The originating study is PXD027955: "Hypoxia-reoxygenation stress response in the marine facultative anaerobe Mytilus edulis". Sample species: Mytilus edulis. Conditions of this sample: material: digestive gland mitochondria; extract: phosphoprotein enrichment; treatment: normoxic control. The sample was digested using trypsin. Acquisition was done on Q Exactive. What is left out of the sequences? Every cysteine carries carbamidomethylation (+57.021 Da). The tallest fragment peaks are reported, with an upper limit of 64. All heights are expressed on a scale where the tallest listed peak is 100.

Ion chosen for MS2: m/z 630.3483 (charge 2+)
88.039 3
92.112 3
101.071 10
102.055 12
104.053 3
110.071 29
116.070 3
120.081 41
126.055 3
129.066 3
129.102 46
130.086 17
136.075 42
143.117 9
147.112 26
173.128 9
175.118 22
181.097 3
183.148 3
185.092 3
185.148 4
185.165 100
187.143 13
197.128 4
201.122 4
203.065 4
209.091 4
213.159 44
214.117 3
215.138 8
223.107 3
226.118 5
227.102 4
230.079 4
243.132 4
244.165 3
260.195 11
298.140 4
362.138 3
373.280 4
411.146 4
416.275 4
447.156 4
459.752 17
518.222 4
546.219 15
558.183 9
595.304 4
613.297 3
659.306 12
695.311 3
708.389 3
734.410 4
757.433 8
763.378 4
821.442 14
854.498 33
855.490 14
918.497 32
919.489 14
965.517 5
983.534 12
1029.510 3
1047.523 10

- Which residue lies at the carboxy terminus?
  K, lysine.

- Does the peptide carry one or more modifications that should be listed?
  Yes: oxidation on M7.

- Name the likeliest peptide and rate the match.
    VIEPSDM(ox)VLLK 0.99

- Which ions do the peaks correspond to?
  88.039 immonium D, 102.055 immonium E, 104.053 immonium M, 129.102 y1-H2O, 130.086 y1-NH3, 147.112 y1, 185.165 a2, 213.159 b2, 260.195 y2, 362.138 DM(ox)V internal, 373.280 y3, 447.156 PSDM(ox) internal, 459.752 y8 2+, 546.219 PSDM(ox)V internal, 659.306 PSDM(ox)VL internal, 734.410 y6, 821.442 y7, 854.498 y8-CH4SO, 918.497 y8, 983.534 y9-CH4SO

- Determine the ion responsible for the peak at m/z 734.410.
  m/z 734.410: y6, the last 6 residues (DMVLLK), charge 1+.

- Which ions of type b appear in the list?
  b2.

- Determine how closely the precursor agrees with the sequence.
  The m/z calculates to 630.3494, so the error is -1.8 ppm.